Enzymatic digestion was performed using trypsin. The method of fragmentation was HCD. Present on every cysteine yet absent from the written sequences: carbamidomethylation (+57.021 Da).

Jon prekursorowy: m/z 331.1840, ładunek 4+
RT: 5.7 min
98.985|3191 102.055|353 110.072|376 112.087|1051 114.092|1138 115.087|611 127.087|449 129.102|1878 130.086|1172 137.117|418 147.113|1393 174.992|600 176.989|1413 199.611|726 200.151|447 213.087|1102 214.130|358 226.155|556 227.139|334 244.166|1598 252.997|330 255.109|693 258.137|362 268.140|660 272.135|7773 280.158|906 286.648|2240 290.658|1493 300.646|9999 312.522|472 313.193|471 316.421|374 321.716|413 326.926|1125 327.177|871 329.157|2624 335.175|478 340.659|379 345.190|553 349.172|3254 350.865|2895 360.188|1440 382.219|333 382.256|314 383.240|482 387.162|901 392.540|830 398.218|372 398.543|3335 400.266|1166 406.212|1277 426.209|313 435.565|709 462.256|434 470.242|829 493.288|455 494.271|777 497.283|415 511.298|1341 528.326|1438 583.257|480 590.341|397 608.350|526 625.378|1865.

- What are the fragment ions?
  147.113: y1 +K | 244.166: y2 +P | 400.266: y3 +R | 528.326: y4 +Q | 625.378: y5 +P | 313.193: y5^2 | 312.522: y8^3 +RGP | 350.865: y9^3 +D | 272.135: b2 +RD | 387.162: b3 +D | 300.646: b5^2 +RG | 349.172: b6^2 +P | 360.188: b9^3 +PQR | 392.540: b10^3 +P | 129.102: y1-H2O | 130.086: y1-NH3 | 226.155: y2-H2O | 227.139: y2-NH3 | 382.256: y3-H2O | 383.240: y3-NH3 | 511.298: y4-NH3 | 608.350: y5-NH3 | 255.109: b2-NH3 | 583.257: b5-NH3 | 340.659: b6-NH3^2 | 326.926: precursor-NH3^4 | 214.130: internal RG | 329.157: internal DRG | 382.219: internal PQR | 426.209: internal DRGP | 112.087: imm(R-NH3) | 327.177: precursor-NH3^4 iso1

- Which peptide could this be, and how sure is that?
  RDDRGPPQRPK, 0.99

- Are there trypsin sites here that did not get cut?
  2 altogether: after R1 and R4.

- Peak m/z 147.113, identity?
  It is y1 at m/z 147.113: the last residue (K), charge 1+.

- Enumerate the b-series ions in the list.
  b2, b3, b5, b6, b9 and b10.

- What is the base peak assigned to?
  What appears at m/z 300.646 is b5^2, namely the first 5 residues (RDDRG), charge 2+.